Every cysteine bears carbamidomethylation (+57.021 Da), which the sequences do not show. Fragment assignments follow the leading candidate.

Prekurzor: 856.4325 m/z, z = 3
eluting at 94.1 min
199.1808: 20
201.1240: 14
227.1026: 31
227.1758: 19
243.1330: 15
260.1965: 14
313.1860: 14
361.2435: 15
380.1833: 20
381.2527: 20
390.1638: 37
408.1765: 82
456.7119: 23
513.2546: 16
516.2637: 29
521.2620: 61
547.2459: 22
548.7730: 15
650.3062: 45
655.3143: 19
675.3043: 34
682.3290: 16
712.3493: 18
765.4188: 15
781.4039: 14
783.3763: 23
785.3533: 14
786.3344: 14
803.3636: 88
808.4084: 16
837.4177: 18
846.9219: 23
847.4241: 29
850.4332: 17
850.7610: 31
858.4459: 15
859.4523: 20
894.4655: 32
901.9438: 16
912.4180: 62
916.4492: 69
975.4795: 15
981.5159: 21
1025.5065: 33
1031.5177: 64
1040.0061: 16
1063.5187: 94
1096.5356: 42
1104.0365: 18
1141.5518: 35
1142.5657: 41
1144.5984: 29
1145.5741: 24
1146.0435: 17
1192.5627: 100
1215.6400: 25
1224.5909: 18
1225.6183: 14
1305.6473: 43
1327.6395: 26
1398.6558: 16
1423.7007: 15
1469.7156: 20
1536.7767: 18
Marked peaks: -
ID: no peptide assigned
Precursor neutral mass: 2566.276 Da

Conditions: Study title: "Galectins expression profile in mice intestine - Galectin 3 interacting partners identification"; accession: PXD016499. Taxon: Mus musculus. Conditions of this sample: strain: C57BL/6; material: jejunum enterocytes. The sample was digested using trypsin. The fragments were produced by HCD.